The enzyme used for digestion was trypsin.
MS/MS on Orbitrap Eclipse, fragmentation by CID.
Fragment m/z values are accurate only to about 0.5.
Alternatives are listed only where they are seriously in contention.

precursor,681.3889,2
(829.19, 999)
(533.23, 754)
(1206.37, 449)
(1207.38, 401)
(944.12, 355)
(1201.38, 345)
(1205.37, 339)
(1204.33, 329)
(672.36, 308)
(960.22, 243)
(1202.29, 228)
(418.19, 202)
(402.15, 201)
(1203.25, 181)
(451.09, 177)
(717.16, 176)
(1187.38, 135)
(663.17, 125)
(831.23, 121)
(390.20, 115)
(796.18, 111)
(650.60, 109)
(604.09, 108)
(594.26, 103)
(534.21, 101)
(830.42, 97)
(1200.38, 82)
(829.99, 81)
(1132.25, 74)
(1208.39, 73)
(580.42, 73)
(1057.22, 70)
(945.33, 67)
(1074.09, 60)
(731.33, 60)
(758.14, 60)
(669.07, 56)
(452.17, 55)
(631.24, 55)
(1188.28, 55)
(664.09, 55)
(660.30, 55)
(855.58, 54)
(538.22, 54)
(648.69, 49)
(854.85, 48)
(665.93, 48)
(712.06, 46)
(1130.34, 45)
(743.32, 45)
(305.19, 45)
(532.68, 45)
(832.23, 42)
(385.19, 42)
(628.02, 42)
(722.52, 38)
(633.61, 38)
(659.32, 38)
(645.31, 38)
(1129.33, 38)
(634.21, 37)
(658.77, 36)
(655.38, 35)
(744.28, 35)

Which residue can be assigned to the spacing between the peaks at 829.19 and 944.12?
The match is aspartate (D): gap 114.93, residue mass 115.03.

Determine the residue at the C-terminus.
Arginine [R].

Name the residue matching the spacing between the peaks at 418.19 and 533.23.
It works out to 115.04, which fits aspartate (D) (residue mass 115.03).

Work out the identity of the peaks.
y3 +NLR (402.15); y6 +LNE (758.14); y7 +A (829.19); y8 +D (944.12); b1 +[+304.2071]-I (418.19); b2 +D (533.23); b3 +A (604.09); b4 +L (717.16); b5 +N (831.23); b6 +E (960.22); b8 +NL (1187.38); y5-NH3 (628.02); b7-NH3 (1057.22); a1 (390.20); prec-H2O++ (672.36); b2 M+1 (534.21); b5 M+1 (832.23); b8 M+1 (1188.28)

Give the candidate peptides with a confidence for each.
* [+304.2071]-IDALNENLR (confidence 0.99)

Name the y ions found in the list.
y3, y6, y7 and y8.

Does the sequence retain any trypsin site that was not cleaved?
No.